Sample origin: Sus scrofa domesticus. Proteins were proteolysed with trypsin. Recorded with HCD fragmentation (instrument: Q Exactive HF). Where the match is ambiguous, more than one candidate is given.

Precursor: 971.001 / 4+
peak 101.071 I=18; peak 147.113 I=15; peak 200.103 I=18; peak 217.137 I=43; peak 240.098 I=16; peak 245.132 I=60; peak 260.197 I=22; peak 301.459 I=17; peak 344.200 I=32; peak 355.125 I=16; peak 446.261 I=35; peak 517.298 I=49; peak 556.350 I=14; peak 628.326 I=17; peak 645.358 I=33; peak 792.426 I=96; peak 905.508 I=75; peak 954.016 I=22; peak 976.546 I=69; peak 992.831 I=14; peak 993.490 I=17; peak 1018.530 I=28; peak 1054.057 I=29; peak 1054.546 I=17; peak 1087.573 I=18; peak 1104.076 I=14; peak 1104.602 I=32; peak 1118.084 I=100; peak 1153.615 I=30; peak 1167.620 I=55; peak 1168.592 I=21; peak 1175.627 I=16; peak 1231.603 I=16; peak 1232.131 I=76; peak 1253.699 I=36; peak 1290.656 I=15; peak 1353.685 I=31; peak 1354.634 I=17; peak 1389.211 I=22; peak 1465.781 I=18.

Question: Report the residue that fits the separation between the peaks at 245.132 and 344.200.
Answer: The gap equals 99.068 and corresponds to valine (V), which has a residue mass of 99.068.

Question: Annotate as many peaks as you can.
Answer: 101.071 is imm Q; 147.113 is y1; 200.103 is internal QA; 217.137 is a2; 245.132 is b2; 260.197 is y2; 344.200 is b3; 446.261 is y4; 517.298 is y5; 556.350 is b5; 628.326 is y6-NH3; 645.358 is y6; 792.426 is y7; 905.508 is y8; 954.016 is b17++; 976.546 is y9; 992.831 is b27+++; 1018.530 is b18++; 1054.057 is b19++; 1087.573 is y10-NH3; 1104.602 is y10; 1118.084 is b20++; 1167.620 is b21++; 1175.627 is y11; 1232.131 is b22++; 1253.699 is b11; 1290.656 is y12; 1353.685 is b24++; 1389.211 is b25++; 1465.781 is b13

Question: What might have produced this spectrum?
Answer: MLVVLLQANRDPDGRIDEAQVEQDAQALFQAGELK
Reliability: 0.99

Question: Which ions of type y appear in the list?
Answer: y1, y2, y4, y5, y6, y7, y8, y9, y10, y11 and y12.

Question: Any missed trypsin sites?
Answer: 2 found, after R10 and R15.